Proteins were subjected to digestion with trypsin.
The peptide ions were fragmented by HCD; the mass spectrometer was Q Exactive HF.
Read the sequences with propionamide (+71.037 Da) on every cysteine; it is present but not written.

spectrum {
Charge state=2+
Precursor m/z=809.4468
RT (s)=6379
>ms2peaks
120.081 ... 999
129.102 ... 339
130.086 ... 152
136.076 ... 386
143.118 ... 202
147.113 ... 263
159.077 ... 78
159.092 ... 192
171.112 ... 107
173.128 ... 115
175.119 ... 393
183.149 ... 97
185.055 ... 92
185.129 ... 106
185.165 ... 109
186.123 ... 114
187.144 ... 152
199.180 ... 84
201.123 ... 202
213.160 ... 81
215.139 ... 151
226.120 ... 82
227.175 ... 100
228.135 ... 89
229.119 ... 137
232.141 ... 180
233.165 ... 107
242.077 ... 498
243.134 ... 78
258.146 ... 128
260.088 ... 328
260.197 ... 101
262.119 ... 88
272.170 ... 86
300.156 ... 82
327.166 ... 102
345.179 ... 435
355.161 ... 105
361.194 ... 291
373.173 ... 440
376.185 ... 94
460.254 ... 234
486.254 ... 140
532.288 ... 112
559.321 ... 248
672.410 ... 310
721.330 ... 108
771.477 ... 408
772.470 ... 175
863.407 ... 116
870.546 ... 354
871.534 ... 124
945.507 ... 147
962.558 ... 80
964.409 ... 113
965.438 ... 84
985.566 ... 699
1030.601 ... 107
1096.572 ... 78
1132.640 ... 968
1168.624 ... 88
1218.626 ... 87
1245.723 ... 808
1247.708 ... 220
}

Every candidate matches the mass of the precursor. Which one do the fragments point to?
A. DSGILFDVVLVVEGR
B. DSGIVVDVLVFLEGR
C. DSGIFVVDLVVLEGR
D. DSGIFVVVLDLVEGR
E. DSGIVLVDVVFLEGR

A. The matched b and y ions number 13 for A, 5 for B, 6 for C, 6 for D and 5 for E.

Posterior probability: 0.99
Explained peaks: 175.119 (y1); 232.141 (y2); 460.254 (y4); 559.321 (y5); 672.410 (y6); 771.477 (y7); 870.546 (y8); 985.566 (y9); 1132.640 (y10); 1245.723 (y11); 260.088 (b3); 373.173 (b4); 486.254 (b5); 185.055 (b2-H2O); 242.077 (b3-H2O); 355.161 (b4-H2O); 345.179 (a4); 143.118 (int. GI-CO); 171.112 (int. GI); 185.165 (int. VL-CO); 199.180 (int. IL-CO); 201.123 (int. VE-CO); 213.160 (int. VL); 227.175 (int. IL); 229.119 (int. VE); 258.146 (int. SGI); 376.185 (int. LFD); 120.081 (immonium F)